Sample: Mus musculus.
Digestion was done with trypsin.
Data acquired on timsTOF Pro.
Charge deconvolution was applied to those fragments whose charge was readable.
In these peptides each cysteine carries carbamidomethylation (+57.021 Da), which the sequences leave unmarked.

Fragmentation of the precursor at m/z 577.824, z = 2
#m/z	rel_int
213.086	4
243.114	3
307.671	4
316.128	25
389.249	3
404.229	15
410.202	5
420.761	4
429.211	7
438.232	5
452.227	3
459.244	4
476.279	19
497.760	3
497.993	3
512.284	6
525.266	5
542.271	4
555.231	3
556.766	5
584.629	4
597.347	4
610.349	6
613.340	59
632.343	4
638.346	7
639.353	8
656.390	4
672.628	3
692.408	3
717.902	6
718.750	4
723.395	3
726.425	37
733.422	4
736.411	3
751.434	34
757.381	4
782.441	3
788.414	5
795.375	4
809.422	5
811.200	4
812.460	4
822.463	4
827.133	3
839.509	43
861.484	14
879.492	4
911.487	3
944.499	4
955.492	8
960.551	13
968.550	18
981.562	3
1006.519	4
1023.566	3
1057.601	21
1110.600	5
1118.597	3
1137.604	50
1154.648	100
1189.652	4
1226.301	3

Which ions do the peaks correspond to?
613.340 [y5], 839.509 [y7], 726.425 [y6], 316.128 [b2], 476.279 [y4], 968.550 [y8], 429.211 [b3], 389.249 [y3]

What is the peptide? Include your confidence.
WEILHSTIR
Match confidence: 0.90
Alternatives: none close